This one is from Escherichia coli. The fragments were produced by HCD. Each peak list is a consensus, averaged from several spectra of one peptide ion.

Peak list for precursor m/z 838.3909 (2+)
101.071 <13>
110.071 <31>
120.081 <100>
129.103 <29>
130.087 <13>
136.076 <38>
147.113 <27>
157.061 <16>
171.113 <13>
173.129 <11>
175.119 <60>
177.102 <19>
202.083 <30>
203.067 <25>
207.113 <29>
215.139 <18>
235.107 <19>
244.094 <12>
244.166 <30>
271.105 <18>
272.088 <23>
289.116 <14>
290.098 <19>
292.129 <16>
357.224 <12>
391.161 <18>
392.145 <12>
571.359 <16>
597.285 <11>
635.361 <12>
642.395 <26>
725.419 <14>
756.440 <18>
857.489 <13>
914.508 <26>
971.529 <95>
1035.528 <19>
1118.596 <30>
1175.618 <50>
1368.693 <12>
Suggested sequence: SN[Deamidated]SFGFGGTNATLVM[Oxidation]R - 0.90
PTMs: deamidation on N2 and oxidation on M15
Calculated monoisotopic mass: 1674.7672 Da
Share of listed intensity explained: 56%
From protein: 3-oxoacyl-[acyl-carrier-protein] synthase 1 (fabB, P0A953)
Residues: 387-402
Residues the ladder does not order: S1-N2, F4-F6, G7-A11, T12-M15
Assignments: imm. F at 120.081 | y_10-CH4SO+ at 971.529 | y_1+ at 175.119 | y_12-CH4SO+ at 1175.618 | y_11-CH4SO+ at 1118.596 | y_9-CH4SO+ at 914.508 | y_6-CH4SO+ at 642.395 | b_2+ at 203.067 | b_3-H2O+ at 272.088 | b_3+ at 290.098 | y_10+ at 1035.528 | y_7-CH4SO+ at 756.440 | y_5-CH4SO+ at 571.359 | int SFG at 292.129 | y_8-CH4SO+ at 857.489 | y_5+ at 635.361 | y_3-CH4SO+ at 357.224